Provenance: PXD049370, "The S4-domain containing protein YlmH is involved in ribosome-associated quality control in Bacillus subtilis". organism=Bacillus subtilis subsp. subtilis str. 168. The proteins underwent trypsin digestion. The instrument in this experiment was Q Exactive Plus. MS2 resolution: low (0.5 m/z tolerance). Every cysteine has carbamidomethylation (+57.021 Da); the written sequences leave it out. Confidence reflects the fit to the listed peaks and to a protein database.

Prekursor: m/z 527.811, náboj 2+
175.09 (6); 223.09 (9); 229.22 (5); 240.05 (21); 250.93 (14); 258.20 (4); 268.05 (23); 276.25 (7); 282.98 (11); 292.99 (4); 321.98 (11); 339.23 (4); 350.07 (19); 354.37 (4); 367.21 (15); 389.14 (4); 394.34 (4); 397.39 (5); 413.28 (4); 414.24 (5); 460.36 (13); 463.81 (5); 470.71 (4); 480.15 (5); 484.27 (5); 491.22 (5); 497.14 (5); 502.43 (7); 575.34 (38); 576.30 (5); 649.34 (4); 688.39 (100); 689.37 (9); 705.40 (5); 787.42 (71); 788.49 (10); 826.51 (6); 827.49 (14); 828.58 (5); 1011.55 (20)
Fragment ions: 276.25 = y2, 389.14 = y3, 460.36 = y4, 575.34 = y5, 688.39 = y6, 787.42 = y7, 394.34 = y7++, 268.05 = b2, 367.21 = b3, 480.15 = b4, 258.20 = y2-H2O, 250.93 = b2-NH3, 350.07 = b3-NH3, 649.34 = b6-NH3, 240.05 = a2, 339.23 = a3, 576.30 = y5 M+1, 689.37 = y6 M+1, 788.49 = y7 M+1
Best match: [+26.0157]-QLVLDAIEK (70%)